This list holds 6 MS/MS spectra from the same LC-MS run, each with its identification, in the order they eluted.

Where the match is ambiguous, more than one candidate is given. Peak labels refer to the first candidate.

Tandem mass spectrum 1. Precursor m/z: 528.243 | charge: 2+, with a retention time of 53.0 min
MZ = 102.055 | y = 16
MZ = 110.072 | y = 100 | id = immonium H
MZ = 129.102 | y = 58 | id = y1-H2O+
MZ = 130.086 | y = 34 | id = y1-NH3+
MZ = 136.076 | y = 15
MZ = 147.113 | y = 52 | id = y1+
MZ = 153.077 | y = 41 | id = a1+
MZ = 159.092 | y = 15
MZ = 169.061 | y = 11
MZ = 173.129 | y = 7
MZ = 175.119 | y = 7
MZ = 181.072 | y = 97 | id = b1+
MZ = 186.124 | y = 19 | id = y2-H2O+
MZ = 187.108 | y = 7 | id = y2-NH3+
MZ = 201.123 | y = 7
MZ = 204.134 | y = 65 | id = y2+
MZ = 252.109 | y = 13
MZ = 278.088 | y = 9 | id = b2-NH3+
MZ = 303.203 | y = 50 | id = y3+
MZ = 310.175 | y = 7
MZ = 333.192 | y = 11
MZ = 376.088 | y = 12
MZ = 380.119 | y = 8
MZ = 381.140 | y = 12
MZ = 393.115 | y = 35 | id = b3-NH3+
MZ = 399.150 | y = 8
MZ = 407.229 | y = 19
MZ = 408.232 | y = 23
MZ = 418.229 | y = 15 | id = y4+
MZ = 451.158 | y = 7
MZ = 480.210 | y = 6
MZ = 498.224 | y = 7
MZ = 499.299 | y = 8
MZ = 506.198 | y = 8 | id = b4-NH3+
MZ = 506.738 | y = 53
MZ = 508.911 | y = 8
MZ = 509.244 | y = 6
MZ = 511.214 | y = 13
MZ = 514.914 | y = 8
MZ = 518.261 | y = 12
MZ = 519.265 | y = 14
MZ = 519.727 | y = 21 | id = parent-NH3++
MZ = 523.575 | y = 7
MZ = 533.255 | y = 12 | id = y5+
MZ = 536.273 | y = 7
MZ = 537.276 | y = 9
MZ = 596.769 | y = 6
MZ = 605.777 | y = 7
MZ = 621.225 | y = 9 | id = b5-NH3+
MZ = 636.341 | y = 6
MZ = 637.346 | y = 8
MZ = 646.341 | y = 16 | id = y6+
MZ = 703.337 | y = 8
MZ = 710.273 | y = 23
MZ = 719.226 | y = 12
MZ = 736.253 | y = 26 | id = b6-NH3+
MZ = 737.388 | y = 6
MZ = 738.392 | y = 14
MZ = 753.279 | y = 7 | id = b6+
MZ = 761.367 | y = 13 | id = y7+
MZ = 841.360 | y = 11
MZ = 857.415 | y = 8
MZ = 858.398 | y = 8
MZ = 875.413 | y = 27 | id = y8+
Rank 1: [+43.0058]-HNDLDDVGK
ID confidence: firm, 99%
Formula: C42H66N14O18; Explained intensity: 60%; Residues whose order the peaks leave open: none

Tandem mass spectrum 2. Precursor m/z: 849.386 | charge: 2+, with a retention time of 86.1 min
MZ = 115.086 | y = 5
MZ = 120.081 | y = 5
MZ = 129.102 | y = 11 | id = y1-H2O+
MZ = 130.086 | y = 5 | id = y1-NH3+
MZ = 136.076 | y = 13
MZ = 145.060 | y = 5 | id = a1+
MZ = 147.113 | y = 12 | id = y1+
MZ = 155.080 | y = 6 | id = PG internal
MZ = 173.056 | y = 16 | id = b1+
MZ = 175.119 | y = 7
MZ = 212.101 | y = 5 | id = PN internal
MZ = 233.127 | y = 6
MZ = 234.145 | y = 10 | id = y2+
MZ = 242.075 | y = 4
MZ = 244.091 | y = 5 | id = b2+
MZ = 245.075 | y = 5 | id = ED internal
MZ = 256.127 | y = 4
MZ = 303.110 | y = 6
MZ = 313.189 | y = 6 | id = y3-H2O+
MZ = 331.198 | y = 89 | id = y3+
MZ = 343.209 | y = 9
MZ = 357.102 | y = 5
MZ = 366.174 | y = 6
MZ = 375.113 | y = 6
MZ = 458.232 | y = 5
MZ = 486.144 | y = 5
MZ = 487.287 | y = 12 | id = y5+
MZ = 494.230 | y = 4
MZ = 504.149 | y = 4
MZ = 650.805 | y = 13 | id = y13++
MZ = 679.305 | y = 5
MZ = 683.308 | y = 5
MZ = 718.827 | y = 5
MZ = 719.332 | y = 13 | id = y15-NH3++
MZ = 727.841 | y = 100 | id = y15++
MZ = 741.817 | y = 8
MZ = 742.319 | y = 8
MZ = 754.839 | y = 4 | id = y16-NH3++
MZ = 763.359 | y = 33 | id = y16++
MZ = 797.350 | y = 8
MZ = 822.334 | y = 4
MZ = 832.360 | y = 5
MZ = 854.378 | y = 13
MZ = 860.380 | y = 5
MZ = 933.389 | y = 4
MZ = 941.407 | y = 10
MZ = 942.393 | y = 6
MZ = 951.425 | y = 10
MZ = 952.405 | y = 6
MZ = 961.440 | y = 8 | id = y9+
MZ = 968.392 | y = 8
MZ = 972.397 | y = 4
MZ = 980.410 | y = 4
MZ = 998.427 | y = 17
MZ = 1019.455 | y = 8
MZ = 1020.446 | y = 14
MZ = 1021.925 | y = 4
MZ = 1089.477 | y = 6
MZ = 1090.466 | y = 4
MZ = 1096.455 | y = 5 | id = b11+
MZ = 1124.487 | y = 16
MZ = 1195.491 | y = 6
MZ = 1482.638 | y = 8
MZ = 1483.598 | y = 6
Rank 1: [+43.0058]-EAPGPNGATEEDGVPSK
ID confidence: firm, 99%
Formula: C69H108N20O30; Explained intensity: 55%; Residues whose order the peaks leave open: P3-G4, P5-A8, T9-E11, G13-V14

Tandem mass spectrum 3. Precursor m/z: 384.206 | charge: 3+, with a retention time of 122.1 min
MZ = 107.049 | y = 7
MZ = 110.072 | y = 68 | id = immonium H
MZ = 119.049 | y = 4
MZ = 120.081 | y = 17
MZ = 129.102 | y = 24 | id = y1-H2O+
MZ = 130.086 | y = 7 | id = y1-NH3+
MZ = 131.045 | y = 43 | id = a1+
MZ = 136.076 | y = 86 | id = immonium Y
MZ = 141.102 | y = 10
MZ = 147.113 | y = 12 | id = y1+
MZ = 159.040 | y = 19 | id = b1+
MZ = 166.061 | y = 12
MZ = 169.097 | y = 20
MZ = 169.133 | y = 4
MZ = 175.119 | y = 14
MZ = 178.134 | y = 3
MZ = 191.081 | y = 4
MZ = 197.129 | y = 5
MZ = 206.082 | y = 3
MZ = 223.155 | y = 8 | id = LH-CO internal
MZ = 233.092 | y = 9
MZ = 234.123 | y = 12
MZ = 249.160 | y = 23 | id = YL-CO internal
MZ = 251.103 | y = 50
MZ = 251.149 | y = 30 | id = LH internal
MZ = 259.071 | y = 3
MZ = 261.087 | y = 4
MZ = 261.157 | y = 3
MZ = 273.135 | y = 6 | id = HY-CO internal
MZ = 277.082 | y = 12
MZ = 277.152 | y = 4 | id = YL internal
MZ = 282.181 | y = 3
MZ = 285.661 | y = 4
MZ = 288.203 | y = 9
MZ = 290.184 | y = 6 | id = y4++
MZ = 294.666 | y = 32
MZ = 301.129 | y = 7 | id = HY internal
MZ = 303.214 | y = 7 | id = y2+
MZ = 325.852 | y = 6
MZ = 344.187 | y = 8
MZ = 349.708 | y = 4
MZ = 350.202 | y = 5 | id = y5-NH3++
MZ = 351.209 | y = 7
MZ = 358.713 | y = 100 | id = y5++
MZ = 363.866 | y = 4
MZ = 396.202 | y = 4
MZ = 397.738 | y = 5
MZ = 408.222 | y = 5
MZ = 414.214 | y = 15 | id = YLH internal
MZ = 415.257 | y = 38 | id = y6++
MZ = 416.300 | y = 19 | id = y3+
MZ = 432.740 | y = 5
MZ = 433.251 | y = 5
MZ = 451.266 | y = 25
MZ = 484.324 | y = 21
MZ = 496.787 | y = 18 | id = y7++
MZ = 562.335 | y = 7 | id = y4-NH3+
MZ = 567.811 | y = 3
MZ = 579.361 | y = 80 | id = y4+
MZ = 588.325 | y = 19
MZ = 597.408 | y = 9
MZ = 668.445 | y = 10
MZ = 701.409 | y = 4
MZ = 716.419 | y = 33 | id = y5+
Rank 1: [+43.0058]-DYLHYIRK
ID confidence: firm, 99%
Formula: C53H79N15O14; Explained intensity: 63%; Residues whose order the peaks leave open: none

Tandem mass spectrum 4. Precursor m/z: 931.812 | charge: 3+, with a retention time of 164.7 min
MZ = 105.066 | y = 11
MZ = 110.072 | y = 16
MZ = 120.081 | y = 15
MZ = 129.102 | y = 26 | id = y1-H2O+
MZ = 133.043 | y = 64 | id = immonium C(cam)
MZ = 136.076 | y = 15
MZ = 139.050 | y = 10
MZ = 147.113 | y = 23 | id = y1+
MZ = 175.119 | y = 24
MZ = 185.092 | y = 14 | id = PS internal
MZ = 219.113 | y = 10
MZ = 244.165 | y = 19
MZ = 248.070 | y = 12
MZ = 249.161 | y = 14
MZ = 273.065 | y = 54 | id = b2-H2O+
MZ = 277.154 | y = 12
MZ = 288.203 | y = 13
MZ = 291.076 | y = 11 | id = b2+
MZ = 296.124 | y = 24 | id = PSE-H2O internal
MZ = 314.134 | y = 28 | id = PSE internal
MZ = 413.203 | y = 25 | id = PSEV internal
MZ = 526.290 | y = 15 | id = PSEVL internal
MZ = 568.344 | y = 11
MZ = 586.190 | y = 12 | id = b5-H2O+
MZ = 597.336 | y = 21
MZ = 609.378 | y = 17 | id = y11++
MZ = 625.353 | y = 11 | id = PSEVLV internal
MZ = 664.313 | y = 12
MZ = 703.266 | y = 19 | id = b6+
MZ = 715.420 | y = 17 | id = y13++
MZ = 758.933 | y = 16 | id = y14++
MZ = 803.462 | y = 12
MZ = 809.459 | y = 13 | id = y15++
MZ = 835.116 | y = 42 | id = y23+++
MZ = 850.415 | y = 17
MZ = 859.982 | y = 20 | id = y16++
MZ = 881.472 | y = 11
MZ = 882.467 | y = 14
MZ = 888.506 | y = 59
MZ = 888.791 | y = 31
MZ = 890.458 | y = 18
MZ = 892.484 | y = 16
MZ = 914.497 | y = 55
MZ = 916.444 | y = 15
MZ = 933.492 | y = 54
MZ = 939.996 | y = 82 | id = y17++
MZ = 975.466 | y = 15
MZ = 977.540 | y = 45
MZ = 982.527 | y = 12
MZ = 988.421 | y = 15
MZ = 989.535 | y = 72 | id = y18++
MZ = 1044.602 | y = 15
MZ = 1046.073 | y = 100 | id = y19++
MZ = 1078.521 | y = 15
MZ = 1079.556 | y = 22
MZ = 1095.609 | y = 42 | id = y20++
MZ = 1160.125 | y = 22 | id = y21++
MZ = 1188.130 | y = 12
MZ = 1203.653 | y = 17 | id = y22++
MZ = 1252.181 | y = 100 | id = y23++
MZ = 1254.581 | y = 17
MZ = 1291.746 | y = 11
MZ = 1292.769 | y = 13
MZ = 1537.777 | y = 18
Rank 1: [+43.0058]-SC[+57.0215]PSEVLVC[+57.0215]TTSPDRPGPPTRPLVK
ID confidence: firm, 99%
Formula: C118H197N35O39S2; Explained intensity: 55%; Residues whose order the peaks leave open: S1-C2, P13-D14, R15-V24

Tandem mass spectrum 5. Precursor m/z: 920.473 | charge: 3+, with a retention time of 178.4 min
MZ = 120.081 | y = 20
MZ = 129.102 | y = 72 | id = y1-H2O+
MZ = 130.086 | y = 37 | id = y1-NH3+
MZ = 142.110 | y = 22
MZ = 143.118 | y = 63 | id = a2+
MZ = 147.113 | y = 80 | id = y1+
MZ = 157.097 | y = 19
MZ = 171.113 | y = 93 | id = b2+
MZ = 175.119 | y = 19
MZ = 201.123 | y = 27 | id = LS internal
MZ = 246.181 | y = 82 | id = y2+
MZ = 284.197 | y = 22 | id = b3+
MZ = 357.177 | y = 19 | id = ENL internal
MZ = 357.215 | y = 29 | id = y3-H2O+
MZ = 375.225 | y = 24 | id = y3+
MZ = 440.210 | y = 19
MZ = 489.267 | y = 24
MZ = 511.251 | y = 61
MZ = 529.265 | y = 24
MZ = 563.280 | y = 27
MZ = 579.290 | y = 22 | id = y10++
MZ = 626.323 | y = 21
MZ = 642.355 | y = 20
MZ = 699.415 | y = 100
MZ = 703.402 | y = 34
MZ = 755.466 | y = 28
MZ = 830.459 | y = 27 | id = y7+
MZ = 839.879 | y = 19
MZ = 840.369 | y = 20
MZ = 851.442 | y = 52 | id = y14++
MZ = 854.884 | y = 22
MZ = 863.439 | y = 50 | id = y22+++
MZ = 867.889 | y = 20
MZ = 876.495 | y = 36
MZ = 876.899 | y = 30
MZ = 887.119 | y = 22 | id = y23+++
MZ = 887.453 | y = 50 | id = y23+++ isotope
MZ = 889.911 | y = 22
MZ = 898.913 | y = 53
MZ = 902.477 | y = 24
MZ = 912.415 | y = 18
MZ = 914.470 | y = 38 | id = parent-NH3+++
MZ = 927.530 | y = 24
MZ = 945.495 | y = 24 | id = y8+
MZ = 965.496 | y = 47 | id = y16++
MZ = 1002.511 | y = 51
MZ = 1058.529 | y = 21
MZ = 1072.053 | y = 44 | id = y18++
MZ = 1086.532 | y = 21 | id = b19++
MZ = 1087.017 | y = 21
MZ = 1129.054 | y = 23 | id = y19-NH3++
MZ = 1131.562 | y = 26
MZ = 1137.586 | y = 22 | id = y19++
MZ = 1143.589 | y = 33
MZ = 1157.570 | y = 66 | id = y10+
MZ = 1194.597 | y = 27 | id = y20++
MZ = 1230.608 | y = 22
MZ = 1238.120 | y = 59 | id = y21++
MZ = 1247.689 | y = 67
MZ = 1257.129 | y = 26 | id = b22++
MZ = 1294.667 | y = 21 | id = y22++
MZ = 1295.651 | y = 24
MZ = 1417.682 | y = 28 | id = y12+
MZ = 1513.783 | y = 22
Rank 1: VALSNMNVIDRKPYPDDENLVEVK via the M+1 peak
ID confidence: good, 90%
Formula: C120H196N32O40S; Explained intensity: 55%; Residues whose order the peaks leave open: N7-V8, I9-D10, R11-K12, P13-Y14, P15-D16, E18-N19, L20-V21

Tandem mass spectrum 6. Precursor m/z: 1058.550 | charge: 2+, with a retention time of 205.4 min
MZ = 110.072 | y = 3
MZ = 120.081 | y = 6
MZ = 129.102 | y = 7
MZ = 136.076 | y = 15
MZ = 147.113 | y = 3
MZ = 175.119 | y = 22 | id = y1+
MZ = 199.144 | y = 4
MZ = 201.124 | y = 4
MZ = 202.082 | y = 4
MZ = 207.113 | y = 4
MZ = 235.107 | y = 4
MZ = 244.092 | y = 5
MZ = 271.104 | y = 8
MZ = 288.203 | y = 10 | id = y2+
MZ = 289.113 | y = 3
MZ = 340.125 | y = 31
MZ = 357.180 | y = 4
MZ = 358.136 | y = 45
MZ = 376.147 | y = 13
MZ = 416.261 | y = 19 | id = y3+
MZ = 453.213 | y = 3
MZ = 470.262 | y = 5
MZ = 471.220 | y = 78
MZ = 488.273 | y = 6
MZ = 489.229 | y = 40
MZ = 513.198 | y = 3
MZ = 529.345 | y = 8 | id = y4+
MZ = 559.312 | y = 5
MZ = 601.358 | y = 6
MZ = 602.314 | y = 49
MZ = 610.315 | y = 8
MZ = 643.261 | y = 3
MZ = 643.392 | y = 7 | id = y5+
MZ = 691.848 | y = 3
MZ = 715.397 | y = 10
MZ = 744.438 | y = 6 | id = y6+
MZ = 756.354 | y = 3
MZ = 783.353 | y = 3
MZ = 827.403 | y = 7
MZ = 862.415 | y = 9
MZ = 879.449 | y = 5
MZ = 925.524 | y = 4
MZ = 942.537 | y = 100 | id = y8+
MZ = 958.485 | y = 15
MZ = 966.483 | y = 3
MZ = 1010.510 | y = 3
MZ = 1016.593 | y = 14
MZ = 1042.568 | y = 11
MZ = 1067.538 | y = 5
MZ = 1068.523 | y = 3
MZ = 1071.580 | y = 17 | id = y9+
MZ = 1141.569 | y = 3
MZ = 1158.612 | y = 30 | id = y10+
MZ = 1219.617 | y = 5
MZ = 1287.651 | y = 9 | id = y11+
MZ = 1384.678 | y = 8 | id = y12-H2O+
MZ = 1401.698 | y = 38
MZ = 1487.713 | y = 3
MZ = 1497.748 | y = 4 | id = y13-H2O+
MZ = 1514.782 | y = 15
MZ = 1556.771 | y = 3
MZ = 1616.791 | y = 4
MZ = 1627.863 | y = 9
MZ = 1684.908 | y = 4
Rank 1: [+42.0106]-ASSSILIDESEPTTNIQIR
ID confidence: firm, 99%
Formula: C89H150N24O35; Explained intensity: 30%; Residues whose order the peaks leave open: A1-D8, P12-T13

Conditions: Source species: Homo sapiens. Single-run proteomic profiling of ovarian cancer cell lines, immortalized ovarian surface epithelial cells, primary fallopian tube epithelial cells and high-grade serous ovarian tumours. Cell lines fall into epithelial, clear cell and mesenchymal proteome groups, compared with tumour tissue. The sample: material: cell line; strain: SNU119. Proteins were proteolysed with trypsin. Note that fragmentation was by HCD.